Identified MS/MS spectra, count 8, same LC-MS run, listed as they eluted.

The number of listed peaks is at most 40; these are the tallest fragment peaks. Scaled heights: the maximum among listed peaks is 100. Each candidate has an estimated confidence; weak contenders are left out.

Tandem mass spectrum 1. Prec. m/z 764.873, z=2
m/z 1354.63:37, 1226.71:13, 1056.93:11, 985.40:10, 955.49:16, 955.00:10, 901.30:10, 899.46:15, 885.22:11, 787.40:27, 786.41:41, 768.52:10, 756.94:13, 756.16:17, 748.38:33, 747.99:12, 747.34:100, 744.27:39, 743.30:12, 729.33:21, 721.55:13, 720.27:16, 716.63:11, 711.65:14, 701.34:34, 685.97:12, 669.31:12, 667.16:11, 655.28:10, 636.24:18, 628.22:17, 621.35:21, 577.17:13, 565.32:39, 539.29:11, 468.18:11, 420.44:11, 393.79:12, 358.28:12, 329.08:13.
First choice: AAQSGAAADRPAASER
Conf.: fairly high
Fragment annotation: 786.41 (y7), 1354.63 (b15), 787.40 (y7 iso1), 729.33 (y15 2+), 628.22 (b8), 756.16 (p-H2O 2+), 955.49 (y9-NH3), 899.46 (b10), 358.28 (b4), 743.30 (b9), 539.29 (b7-H2O), 468.18 (b6-H2O), 901.30 (y8)

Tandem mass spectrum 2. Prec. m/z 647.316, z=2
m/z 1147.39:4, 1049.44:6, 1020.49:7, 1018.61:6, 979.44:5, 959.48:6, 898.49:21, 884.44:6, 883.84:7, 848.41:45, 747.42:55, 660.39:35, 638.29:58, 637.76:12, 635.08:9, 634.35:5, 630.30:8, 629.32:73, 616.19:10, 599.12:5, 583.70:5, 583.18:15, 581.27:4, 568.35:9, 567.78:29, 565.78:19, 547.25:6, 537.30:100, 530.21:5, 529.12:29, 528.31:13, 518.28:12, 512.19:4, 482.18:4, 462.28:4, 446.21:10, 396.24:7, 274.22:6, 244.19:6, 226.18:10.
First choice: YGPQTSPSSIEK
Conf.: high
Fragment annotation: 537.30 (y10 2+), 638.29 (p-H2O 2+), 747.42 (y7), 848.41 (y8), 660.39 (y6), 529.12 (b5-H2O), 565.78 (y11 2+), 528.31 (y10-H2O 2+), 616.19 (b6-H2O), 446.21 (b4), 959.48 (y9-NH3), 547.25 (b5), 1018.61 (b10), 634.35 (b6), 1147.39 (b11)

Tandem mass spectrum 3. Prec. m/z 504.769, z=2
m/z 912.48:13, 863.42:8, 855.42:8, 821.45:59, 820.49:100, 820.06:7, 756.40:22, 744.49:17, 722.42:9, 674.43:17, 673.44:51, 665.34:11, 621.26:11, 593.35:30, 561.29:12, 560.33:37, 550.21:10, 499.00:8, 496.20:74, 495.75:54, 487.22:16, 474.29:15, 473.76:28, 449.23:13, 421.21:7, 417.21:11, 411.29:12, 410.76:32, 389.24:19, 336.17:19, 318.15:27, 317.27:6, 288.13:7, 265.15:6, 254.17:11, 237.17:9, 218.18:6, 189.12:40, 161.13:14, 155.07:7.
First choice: TSFINEVAK
Conf.: high
Fragment annotation: 820.49 (y7), 496.20 (p-H2O 2+), 821.45 (y7 iso1), 673.44 (y6), 189.12 (b2), 560.33 (y5), 410.76 (y7 2+), 318.15 (b3-H2O), 336.17 (b3), 674.43 (y6 iso1), 161.13 (a2), 449.23 (b4), 561.29 (y5 iso1), 421.21 (a4), 218.18 (y2), 317.27 (y3)

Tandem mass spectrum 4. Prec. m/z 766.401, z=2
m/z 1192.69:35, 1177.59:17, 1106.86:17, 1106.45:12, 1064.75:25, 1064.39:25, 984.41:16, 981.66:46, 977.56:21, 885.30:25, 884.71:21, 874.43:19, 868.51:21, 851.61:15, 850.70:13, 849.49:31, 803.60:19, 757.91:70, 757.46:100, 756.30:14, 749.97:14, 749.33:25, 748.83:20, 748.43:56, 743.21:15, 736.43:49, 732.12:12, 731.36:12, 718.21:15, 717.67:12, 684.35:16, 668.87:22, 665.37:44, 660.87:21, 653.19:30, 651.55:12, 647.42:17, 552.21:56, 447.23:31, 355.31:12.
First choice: QLLATTEQVTSQGR
Conf.: fairly high
Fragment annotation: 447.23 (y4), 868.51 (b8-NH3), 1177.59 (y11), 647.42 (y6), 984.41 (b9), 1106.45 (y10), 355.31 (b3)

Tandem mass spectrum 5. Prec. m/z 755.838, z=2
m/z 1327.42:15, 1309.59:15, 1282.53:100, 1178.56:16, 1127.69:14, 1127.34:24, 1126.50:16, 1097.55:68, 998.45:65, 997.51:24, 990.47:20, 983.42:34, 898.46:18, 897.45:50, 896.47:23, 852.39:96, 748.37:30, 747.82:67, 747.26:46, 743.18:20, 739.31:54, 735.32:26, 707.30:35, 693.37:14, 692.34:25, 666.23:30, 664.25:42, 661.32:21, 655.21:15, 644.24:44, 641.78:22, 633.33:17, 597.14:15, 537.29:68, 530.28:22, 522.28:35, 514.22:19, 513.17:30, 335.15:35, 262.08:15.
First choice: LAAEETGM[+15.9949]GLMEDK
Conf.: high
Fragment annotation: 747.82 (p-NH3 2+), 747.26 (p-H2O 2+), 664.25 (y12 2+), 522.28 (y4), 692.34 (y6), 997.51 (y9), 896.47 (y8), 1126.50 (y10), 597.14 (b6-H2O), 1309.59 (y12-NH3), 262.08 (y2), 693.37 (y6 iso1)

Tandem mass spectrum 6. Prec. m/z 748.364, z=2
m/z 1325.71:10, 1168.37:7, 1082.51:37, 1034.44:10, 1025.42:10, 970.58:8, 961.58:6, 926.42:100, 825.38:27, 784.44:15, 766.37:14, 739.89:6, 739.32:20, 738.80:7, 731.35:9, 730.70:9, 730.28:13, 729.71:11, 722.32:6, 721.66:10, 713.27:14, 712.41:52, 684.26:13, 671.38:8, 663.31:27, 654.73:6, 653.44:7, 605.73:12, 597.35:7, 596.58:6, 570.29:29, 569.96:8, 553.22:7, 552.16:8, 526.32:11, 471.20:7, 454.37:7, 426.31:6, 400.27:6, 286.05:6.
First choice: AVDQGVTIDASEYK
Conf.: high
Fragment annotation: 926.42 (y8), 712.41 (y6), 1082.51 (y10), 570.29 (b6), 825.38 (y7), 663.31 (y12 2+), 739.32 (p-H2O 2+), 784.44 (b8), 713.27 (y6 iso1), 766.37 (b8-H2O), 605.73 (y11 2+), 526.32 (y4), 1325.71 (y12), 1025.42 (y9), 970.58 (b10), 671.38 (b7), 552.16 (b6-H2O), 471.20 (b5), 597.35 (y5), 1168.37 (b12-H2O), 454.37 (b5-NH3), 653.44 (b7-H2O), 286.05 (b3)

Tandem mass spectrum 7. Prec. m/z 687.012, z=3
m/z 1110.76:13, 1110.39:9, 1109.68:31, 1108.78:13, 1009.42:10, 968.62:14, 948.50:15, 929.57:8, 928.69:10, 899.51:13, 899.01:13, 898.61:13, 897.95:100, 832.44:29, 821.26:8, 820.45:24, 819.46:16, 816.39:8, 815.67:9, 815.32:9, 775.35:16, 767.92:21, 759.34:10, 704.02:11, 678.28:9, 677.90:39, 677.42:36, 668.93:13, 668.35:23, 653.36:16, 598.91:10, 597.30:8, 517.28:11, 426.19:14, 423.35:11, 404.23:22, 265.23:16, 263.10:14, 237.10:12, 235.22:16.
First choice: YTMEQTLAHPWLAEAVAK
Conf.: fairly high
Fragment annotation: 897.95 (y16 2+), 832.44 (y15 2+), 767.92 (y14 2+), 265.23 (b2), 653.36 (b5 or y12 2+), 237.10 (a2), 704.02 (y13 2+), 517.28 (y5), 597.30 (y11 2+)

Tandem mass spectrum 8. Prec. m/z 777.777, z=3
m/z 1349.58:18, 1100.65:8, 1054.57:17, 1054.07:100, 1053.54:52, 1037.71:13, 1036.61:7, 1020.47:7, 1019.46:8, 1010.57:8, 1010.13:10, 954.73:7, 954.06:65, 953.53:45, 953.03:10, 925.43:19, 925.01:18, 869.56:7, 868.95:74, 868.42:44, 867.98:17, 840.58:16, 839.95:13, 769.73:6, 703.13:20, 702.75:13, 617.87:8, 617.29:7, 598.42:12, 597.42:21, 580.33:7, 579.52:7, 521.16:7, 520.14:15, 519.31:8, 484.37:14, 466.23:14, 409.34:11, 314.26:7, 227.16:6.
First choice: IISLGIGDTTQPVPTHILSGLAK
Conf.: fairly high
Fragment annotation: 1053.54 (y21 2+), 868.42 (y17 2+), 597.42 (b6), 925.01 (y18 2+), 466.23 (b5-H2O), 484.37 (b5), 839.95 (y16 2+), 702.75 (y21 3+), 409.34 (b4-H2O), 953.03 (y19 2+), 1019.46 (y10-NH3), 1100.65 (y22-H2O 2+), 617.29 (y12 2+), 1036.61 (y10), 580.33 (b6-NH3), 579.52 (b6-H2O), 227.16 (b2)

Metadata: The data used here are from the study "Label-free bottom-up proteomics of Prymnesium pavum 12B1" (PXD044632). The sample derives from Prymnesium parvum. Sample conditions: strain: 12B1; material: lyophilized cell pellet; extract: tryptic peptides (urea/SDS lysate). Proteolysis: trypsin. Fragmentation was carried out by CID, with Orbitrap Fusion as the instrument. Low-resolution MS/MS; allow 0.5 m/z on fragment masses.